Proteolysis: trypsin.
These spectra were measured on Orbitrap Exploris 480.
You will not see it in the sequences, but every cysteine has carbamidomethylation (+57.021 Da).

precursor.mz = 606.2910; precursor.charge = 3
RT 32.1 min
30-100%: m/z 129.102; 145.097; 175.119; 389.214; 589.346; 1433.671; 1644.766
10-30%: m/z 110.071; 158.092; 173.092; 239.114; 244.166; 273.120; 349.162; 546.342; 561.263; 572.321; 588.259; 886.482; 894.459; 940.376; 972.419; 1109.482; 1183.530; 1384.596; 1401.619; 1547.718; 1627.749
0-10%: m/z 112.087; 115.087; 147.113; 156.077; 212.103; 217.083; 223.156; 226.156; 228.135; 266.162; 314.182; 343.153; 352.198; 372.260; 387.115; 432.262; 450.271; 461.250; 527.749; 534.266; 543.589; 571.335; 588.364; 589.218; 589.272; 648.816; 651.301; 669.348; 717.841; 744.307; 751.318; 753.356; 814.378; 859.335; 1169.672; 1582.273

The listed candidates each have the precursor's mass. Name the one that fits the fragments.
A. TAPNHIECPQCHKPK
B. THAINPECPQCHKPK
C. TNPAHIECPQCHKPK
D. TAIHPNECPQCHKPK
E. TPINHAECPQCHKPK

A: TAPNHIECPQCHKPK. In terms of matched b and y ions, the counts are 12 for A, 8 for B, 9 for C, 9 for D and 7 for E.

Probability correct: 99%
Assignments:
110.071	imm. H
129.102	y1-H2O
145.097	a2
147.113	y1
173.092	b2
226.156	y2-H2O
244.166	y2
349.162	int PNH
372.260	y3
527.749	y8^2
648.816	y10^2
651.301	int PQCHK
669.348	y5
751.318	int PNHIEC
814.378	y13-NH3^2
894.459	y7
1183.530	y9
1433.671	y11
1547.718	y12
1627.749	y13-NH3
1644.766	y13